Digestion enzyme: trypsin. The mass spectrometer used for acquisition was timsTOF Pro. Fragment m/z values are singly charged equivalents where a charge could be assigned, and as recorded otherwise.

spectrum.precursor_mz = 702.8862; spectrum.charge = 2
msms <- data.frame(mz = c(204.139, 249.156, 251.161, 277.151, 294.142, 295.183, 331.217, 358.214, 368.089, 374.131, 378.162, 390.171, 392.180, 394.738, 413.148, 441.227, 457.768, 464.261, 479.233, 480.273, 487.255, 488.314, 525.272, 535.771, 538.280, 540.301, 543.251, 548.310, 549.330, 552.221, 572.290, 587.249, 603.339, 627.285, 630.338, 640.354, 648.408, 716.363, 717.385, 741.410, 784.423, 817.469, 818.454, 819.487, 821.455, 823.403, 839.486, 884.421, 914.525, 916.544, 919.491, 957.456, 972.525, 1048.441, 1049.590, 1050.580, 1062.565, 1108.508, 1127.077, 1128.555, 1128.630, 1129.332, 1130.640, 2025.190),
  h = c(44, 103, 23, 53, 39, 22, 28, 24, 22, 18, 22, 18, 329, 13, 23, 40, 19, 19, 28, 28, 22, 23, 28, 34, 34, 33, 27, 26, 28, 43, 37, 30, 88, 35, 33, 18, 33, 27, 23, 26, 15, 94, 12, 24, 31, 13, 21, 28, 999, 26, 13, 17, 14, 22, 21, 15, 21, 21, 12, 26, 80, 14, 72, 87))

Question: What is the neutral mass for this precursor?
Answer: M = (m/z − 1.00728) × 2 = 1403.758 Da.

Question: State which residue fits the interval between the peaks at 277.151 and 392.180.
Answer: A gap of 115.029 fits aspartate (D), residue mass 115.027.

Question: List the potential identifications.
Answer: YLDVPLTDIISR, 0.99

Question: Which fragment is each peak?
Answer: 488.314 -> y4; 603.339 -> y5; 817.469 -> y7; 914.525 -> y8; 457.768 -> y8++; 1128.630 -> y10; 277.151 -> b2; 392.180 -> b3; 358.214 -> y3-NH3; 784.423 -> b7-H2O; 249.156 -> a2; 540.301 -> int(PLTDI)

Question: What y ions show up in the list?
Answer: y4, y5, y7, y8 and y10.

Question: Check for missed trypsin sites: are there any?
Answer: None.

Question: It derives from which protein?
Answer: Threonine synthase-like 1 (Thnsl1, Q8BH55), residues 153 to 164.

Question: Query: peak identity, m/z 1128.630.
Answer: The signal at m/z 1128.630 is annotated y10: the last 10 residues (DVPLTDIISR), charge 1+.